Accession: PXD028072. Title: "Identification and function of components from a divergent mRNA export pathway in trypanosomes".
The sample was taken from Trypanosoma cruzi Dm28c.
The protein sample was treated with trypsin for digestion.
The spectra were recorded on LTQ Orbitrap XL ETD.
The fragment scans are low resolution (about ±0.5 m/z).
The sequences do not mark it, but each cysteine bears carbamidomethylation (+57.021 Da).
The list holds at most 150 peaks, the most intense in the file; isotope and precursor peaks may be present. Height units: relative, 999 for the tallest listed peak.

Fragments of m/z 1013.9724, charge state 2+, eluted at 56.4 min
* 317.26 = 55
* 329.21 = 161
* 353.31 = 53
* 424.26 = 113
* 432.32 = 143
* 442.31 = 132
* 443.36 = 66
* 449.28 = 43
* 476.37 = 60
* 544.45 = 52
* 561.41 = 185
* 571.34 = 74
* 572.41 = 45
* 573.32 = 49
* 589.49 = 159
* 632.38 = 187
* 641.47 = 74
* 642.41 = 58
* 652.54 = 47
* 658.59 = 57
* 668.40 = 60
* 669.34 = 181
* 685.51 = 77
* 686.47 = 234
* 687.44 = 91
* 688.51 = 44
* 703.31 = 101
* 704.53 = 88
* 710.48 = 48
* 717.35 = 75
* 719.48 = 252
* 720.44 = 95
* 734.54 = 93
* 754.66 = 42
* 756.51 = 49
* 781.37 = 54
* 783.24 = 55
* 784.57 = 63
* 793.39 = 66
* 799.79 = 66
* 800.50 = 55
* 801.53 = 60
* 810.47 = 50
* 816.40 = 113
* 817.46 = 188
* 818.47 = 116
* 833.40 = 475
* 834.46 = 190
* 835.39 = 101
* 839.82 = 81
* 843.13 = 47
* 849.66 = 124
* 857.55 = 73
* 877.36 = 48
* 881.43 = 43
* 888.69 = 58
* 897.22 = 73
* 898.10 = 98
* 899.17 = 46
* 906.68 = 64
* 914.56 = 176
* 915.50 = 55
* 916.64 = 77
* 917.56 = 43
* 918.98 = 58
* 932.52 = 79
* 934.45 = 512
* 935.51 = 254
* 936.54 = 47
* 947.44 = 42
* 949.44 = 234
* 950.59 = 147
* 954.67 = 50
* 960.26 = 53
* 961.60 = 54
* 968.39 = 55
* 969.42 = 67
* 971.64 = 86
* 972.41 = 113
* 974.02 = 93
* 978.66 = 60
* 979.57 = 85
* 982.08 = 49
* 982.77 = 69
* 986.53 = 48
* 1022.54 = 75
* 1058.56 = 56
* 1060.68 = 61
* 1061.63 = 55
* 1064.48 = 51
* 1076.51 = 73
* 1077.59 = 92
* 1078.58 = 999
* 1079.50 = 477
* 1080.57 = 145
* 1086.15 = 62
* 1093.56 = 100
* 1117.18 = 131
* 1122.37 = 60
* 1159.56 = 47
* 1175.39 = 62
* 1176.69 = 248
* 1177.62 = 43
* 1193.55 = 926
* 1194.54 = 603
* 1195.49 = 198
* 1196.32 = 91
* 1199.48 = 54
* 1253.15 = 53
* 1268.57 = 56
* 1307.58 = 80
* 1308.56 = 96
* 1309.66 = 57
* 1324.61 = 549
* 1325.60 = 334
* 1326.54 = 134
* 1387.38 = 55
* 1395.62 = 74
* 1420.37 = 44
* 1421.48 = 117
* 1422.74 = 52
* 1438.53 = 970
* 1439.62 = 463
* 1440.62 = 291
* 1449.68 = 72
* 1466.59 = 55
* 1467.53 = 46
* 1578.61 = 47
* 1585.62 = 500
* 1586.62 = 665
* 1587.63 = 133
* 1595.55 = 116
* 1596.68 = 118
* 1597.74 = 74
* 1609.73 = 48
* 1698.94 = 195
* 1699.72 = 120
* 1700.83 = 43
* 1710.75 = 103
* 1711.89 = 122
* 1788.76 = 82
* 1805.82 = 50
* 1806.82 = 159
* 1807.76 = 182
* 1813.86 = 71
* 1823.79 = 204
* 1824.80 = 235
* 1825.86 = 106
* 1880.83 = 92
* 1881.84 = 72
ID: SQLLFNMDGSTNSAEDIGK
Confidence: very strong
Molecular formula: C84H135N23O33S
Calculated monoisotopic mass: 2025.9313 Da
Precursor mass error: -0.5 ppm
Bond coverage: 15 of 18
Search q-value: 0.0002
Protein match: Mitochondrial processing peptidase (TCDM_08441, V5BGV2)
Residues: 287-305
Matched peaks: 317.26 y3, 329.21 b3, 424.26 b4-18, 432.32 y4, 442.31 b4, 561.41 y5 or a5, 571.34 b5-18, 589.49 b5, 632.38 y6, 685.51 b6-18, 686.47 b6-17, 687.44 b6-17 13C, 703.31 b6, 719.48 y7, 720.44 y7 13C, 793.39 y15^2+, 816.40 b7-18 or y8-17, 817.46 b7-17, 818.47 b7-17 13C, 833.40 y8, 834.46 b7, 835.39 b7 13C, 932.52 b8-17, 934.45 y9, 935.51 y9 13C, 949.44 b8, 950.59 b8 13C, 1076.51 b10-17, 1078.58 y11, 1079.50 y11 13C, 1093.56 b10, 1193.55 y12, 1307.58 y13-17, 1308.56 b12, 1309.66 b12 13C, 1324.61 y13, 1325.60 y13 13C, 1395.62 b13, 1438.53 y14, 1439.62 y14 13C, 1449.68 b14-17, 1466.59 b14, 1467.53 b14 13C, 1578.61 b15-17, 1585.62 y15, 1710.75 b16, 1711.89 b16 13C, 1805.82 b17-18, 1806.82 b17-17, 1807.76 b17-17 13C, 1823.79 b17, 1824.80 b17 13C, 1880.83 b18, 1881.84 b18 13C